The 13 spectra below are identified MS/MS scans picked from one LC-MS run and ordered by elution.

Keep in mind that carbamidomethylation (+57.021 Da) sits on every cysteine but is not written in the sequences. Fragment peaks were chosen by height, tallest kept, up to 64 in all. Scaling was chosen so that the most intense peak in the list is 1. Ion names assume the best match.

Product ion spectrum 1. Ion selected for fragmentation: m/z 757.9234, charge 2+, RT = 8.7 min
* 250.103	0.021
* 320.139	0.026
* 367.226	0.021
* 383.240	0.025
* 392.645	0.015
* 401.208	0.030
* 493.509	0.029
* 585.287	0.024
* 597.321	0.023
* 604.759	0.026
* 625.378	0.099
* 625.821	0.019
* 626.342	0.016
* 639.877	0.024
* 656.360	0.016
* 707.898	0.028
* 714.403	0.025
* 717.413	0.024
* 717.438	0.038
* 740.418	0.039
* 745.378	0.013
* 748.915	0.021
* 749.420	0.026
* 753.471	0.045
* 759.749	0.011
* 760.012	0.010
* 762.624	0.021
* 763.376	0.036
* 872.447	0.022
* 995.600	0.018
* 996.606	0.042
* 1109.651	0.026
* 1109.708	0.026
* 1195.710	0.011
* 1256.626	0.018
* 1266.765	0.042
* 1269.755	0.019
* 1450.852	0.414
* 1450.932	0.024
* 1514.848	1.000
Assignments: 625.378 -> y5; 753.471 -> y6 +K; 995.600 -> y8 +EL; 1195.710 -> y10 +SL; 1266.765 -> y11 +A; 383.240 -> y3-17; 585.287 -> b6-64; 872.447 -> b8-18; 748.915 -> parent-18^2+; 749.420 -> parent-18^2+ iso1
Match: TM[Oxidation]ASLELKPQKPR
Confidence: fairly confident, 90%

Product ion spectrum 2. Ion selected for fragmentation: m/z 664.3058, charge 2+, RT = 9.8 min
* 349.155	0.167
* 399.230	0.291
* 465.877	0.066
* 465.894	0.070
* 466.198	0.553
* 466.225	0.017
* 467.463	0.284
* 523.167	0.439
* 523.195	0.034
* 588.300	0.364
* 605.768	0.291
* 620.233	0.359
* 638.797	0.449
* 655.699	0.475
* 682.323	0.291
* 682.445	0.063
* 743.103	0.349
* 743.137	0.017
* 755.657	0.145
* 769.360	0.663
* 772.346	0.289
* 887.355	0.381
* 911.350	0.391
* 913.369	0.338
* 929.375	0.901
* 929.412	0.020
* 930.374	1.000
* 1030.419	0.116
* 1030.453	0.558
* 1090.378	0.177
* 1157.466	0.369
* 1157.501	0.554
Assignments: 682.323 -> y6; 769.360 -> y7 +S; 929.375 -> y8 +C; 1157.501 -> y10 +EV; 399.230 -> b4; 911.350 -> y8-18; 605.768 -> y11-18^2+; 772.346 -> b8-18; 930.374 -> y8 iso1
Match: VAEVCSSGEFSR
Confidence: fairly confident, 90%

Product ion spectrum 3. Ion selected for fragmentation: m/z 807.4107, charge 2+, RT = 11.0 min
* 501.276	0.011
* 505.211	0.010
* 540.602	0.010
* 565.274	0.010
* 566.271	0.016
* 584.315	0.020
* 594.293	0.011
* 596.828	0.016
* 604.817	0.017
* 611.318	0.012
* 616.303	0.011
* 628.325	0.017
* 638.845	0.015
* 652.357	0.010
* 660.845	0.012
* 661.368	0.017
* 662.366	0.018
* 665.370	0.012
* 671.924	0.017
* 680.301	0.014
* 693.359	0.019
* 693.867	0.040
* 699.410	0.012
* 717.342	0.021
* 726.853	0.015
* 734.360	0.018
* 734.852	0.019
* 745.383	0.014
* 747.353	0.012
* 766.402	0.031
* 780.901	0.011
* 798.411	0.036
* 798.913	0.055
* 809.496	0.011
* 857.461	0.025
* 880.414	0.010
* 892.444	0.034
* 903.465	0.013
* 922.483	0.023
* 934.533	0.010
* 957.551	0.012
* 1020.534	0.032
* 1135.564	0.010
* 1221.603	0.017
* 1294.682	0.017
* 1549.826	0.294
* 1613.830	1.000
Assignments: 565.274 -> y5; 680.301 -> y6 +D; 1020.534 -> y9 +VIK; 1135.564 -> y10 +D; 594.293 -> b5; 693.359 -> b6 +V; 934.533 -> b8 +IK; 1221.603 -> b11 +DGD; 611.318 -> b11^2+; 660.845 -> b12^2+ +V; 734.360 -> b13^2+ +M[Oxidation]; 903.465 -> y8-18; 798.411 -> parent-18^2+; 798.913 -> parent-17^2+; 1613.830 -> parent
Match: VELHDVIKDGDVM[Oxidation]K
Confidence: fairly confident, 90%

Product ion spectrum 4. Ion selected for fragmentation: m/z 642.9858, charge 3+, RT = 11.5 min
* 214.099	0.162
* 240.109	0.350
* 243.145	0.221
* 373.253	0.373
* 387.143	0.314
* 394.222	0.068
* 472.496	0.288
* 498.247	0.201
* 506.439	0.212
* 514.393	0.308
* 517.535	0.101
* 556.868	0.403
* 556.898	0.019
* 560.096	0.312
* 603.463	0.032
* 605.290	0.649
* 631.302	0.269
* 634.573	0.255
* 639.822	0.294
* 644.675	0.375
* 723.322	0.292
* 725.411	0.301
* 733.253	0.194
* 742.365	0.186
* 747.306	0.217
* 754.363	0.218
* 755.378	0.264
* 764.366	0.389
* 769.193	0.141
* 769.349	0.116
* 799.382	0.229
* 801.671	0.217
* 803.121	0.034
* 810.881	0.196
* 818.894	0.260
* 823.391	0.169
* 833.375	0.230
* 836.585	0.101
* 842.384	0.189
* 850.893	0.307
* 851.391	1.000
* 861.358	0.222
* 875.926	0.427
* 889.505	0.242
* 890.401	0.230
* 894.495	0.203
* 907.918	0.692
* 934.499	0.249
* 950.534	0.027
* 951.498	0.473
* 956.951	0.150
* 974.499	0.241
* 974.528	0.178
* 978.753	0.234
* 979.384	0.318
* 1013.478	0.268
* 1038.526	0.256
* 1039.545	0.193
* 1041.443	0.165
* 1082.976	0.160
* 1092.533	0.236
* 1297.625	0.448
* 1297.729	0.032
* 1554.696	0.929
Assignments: 498.247 -> y4; 725.411 -> y6 +KV; 951.498 -> y8 +PE; 1038.526 -> y9 +S; 850.893 -> y14^2+; 605.290 -> y15^3+ +L; 631.302 -> b5; 639.822 -> y11-18^2+; 1554.696 -> y13-17; 842.384 -> y14-17^2+
Match: ILEQM[Oxidation]EESPEKVM[Oxidation]FGK
Confidence: fairly confident, 90%

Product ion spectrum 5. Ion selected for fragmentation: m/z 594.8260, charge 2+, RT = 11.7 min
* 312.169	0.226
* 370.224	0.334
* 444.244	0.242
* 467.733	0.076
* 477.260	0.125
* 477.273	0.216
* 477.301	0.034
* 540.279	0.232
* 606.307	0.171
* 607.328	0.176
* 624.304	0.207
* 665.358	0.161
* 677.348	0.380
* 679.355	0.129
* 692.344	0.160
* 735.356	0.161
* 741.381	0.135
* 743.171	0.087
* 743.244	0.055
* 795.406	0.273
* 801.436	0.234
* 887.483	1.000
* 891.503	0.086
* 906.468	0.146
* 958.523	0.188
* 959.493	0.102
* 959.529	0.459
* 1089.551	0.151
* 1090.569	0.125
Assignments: 477.273 -> y5; 606.307 -> y6 +E; 677.348 -> y7 +A; 887.483 -> y9 +PL; 444.244 -> y9^2+; 958.523 -> y10 +A; 1089.551 -> y11 +M
Match: VMAPLAEGSSVK
Confidence: confident, 99%

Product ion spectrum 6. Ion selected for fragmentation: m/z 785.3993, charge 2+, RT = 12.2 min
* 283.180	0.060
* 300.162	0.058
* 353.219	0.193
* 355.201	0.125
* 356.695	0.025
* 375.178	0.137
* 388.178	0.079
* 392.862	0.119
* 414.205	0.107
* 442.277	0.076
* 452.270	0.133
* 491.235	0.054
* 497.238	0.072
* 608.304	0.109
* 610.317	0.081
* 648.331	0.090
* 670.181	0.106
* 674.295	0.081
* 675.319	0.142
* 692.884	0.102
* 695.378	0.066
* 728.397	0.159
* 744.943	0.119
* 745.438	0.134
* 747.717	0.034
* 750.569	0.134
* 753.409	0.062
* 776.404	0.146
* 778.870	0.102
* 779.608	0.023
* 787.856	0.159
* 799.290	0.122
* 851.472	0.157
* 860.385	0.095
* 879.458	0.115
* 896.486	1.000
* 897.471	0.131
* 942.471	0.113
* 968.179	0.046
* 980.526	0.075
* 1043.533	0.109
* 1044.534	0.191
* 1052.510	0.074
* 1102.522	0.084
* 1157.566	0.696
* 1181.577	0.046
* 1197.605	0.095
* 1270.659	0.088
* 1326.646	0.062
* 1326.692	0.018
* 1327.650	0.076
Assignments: 728.397 -> y7; 896.486 -> y9 +PA; 1043.533 -> y10 +M[Oxidation]; 1157.566 -> y12 +GG; 1270.659 -> y13 +L; 300.162 -> b3 +GEI; 1197.605 -> b13; 1326.646 -> b14 +E; 355.201 -> y3-18; 879.458 -> y9-17; 753.409 -> parent-64^2+; 776.404 -> parent-18^2+; 1327.650 -> b14 iso1
Match: GEILGGM[Oxidation]PAANAVEPK
Confidence: fairly confident, 90%

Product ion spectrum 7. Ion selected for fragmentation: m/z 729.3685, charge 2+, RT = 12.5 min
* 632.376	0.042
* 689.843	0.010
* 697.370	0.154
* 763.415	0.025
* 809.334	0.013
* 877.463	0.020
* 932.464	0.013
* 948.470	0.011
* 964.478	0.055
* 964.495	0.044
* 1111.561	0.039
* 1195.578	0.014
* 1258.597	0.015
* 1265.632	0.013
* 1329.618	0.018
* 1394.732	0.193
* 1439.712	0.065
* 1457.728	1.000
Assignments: 632.376 -> y6; 763.415 -> y7 +M; 877.463 -> y8 +N; 964.495 -> y9 +S; 1111.561 -> y10 +F; 1258.597 -> y11 +M[Oxidation]; 1329.618 -> y12 +A; 1265.632 -> y12-64; 809.334 -> b7-17; 697.370 -> parent-64^2+; 1457.728 -> parent
Match: KAM[Oxidation]FSNMASSLVR
Confidence: fairly confident, 90%

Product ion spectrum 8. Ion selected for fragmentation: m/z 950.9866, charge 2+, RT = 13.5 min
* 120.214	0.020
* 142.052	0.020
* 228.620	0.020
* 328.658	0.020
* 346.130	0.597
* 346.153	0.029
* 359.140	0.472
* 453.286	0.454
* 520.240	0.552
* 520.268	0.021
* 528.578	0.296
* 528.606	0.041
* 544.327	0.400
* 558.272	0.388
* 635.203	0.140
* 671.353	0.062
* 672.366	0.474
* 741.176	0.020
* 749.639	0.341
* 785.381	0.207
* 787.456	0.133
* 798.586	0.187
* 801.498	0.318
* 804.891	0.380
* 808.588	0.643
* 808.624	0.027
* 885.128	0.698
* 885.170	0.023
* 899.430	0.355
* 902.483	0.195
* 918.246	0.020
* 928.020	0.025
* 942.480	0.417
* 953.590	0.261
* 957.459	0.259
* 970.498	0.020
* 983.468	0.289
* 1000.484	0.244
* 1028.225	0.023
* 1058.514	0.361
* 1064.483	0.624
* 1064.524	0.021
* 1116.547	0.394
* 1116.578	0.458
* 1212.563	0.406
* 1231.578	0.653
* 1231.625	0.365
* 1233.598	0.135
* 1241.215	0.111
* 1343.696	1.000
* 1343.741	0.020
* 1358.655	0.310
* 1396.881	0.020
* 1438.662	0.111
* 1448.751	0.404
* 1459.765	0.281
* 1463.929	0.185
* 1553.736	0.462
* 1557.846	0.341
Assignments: 1116.578 -> y10; 1343.696 -> y12 +LN; 558.272 -> b5; 671.353 -> b6 +L; 899.430 -> b8 +NN; 1000.484 -> b9 +T; 1358.655 -> b12 +TEQ; 983.468 -> b9-17; 1212.563 -> b11-18; 1438.662 -> b13-17; 942.480 -> parent-17^2+
Match: NACVLLNNTTEQPIGTR
Confidence: fairly confident, 90%

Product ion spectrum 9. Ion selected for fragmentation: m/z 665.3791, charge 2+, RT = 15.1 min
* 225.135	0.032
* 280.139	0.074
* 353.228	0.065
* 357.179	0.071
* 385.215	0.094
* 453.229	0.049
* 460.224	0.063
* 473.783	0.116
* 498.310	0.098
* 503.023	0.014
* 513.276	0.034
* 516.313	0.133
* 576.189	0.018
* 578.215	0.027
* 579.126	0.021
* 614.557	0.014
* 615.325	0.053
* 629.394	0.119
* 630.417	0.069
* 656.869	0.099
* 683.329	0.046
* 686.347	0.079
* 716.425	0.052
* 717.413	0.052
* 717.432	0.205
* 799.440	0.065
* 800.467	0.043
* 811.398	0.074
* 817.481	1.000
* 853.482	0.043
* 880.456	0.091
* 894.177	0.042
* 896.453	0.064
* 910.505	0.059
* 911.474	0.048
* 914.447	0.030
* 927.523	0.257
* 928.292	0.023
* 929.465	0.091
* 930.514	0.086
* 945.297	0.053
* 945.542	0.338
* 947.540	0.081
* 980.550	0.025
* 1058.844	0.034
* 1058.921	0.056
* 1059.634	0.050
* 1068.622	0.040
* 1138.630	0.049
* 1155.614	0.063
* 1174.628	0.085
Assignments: 516.313 -> y4; 629.394 -> y5 +L; 716.425 -> y6 +S; 817.481 -> y7 +T; 945.542 -> y8 +Q; 385.215 -> b4; 513.276 -> b5 +Q; 800.467 -> y7-17; 927.523 -> y8-18; 1155.614 -> y10-18; 683.329 -> b7-18; 656.869 -> parent-17^2+; 357.179 -> DLQ internal
Match: GVDLQTSLQQLK
Confidence: fairly confident, 90%

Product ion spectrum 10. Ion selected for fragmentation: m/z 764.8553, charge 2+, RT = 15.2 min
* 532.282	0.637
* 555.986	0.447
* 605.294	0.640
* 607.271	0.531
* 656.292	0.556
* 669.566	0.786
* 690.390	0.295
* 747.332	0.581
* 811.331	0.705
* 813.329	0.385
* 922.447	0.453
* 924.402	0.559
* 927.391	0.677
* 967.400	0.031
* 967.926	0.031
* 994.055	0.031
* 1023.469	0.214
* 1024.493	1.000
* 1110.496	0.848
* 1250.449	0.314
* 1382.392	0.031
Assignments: 607.271 -> y5; 811.331 -> y7 +GM[Oxidation]; 924.402 -> y8 +L; 1023.469 -> y9 +V; 1110.496 -> y10 +S; 605.294 -> b6; 922.447 -> b9 +LGM[Oxidation]; 747.332 -> y7-64
Match: GVDFSVLGM[Oxidation]SETDR
Confidence: fairly confident, 90%

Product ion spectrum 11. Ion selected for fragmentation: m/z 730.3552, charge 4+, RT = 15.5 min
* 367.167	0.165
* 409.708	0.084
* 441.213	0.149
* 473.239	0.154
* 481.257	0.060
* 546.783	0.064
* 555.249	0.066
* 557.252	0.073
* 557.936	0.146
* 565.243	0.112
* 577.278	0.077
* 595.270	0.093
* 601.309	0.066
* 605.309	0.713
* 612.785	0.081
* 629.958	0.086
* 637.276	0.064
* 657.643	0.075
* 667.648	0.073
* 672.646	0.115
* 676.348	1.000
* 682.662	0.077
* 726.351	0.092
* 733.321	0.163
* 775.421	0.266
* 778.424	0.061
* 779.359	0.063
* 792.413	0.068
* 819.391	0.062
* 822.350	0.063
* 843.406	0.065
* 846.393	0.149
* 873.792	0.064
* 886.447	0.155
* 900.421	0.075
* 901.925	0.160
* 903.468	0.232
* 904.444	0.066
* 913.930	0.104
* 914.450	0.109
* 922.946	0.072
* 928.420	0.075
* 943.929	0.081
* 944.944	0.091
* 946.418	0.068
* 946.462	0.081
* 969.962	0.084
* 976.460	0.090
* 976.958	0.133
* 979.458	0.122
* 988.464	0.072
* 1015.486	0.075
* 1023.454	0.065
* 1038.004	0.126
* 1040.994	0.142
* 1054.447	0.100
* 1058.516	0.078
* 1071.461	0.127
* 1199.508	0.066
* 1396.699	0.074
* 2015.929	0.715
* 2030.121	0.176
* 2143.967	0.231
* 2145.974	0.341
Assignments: 605.309 -> y5; 676.348 -> y6 +A; 775.421 -> y7 +V; 903.468 -> y8 +Q; 913.930 -> y16^2+; 733.321 -> b5; 846.393 -> b6 +I; 473.239 -> b7^2+ +V; 557.936 -> b13^3+; 900.421 -> b14^2+ +Q; 943.929 -> b15^2+ +S; 2015.929 -> b16 +E; 672.646 -> b16^3+; 2143.967 -> b17 +Q; 886.447 -> y8-17; 1015.486 -> y9-17; 928.420 -> b7-17
Match: M[Oxidation]RHYEIVFMVHPDQSEQVAGMIER
Confidence: fairly confident, 90%

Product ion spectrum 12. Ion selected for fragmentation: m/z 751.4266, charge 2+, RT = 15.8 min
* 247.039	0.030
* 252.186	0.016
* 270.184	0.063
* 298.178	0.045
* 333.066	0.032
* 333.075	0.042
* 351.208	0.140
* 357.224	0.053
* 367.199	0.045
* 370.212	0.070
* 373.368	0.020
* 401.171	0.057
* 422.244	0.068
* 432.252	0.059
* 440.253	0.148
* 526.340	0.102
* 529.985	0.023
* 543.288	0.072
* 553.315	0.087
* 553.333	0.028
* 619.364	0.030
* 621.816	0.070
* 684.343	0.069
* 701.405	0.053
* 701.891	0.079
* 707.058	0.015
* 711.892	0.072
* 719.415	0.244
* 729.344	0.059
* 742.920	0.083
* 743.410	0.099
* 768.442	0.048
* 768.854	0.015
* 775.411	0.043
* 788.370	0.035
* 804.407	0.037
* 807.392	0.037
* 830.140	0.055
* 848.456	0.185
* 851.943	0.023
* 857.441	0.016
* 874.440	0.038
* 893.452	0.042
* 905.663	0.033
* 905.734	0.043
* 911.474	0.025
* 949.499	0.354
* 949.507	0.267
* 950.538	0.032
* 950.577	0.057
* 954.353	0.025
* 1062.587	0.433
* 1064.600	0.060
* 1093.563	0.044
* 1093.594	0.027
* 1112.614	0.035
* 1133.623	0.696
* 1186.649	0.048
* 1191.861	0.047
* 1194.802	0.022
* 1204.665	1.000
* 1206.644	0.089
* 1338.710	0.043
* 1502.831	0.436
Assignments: 848.456 -> y7; 949.499 -> y8 +T; 1062.587 -> y9 +L; 1133.623 -> y10 +A; 1204.665 -> y11 +A; 298.178 -> b3 +LPS; 440.253 -> b5 +AA; 553.333 -> b6 +L; 684.343 -> y6-17; 1186.649 -> y11-18; 351.208 -> b4-18; 422.244 -> b5-18; 270.184 -> a3; 742.920 -> parent-17^2+
Match: LPSAALTFTPRDGR
Confidence: fairly confident, 90%

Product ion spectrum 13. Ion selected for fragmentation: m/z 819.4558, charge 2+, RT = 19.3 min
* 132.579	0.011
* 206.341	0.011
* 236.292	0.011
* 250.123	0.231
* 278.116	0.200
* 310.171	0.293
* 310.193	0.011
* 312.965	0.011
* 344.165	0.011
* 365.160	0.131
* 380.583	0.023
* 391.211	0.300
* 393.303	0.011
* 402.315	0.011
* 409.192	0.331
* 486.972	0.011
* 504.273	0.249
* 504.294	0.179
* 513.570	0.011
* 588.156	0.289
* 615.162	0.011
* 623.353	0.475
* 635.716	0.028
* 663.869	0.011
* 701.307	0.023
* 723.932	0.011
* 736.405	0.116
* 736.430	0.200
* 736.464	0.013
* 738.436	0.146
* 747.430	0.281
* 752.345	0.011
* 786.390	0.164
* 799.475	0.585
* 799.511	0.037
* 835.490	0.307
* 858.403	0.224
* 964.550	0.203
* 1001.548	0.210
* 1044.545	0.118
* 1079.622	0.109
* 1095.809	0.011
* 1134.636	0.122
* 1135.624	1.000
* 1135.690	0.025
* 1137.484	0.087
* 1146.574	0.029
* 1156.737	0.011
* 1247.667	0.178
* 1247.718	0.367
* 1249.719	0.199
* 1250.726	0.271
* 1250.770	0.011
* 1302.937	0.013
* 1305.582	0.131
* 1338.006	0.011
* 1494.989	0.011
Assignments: 623.353 -> y5; 736.430 -> y6 +I; 835.490 -> y7 +V; 1134.636 -> y10 +GNQ; 1247.718 -> y11 +L; 278.116 -> b2 +NY; 504.273 -> b4 +LL; 786.390 -> b7-17; 250.123 -> a2
Match: NYLLGNQVIFDTLK
Confidence: fairly confident, 90%

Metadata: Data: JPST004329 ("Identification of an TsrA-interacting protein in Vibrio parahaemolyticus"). The study asks how the small protein TsrA represses the type III secretion system 2 regulator VtrB in Vibrio parahaemolyticus. His-tagged TsrA on Ni-NTA beads was incubated with bacterial lysate, and a co-purifying band of about 17 kDa was cut from an SDS-PAGE gel and identified by LC-MS/MS. Conditions of this sample: organism: Vibrio parahaemolyticus; strain: RIMD2210633. The protease used was trypsin.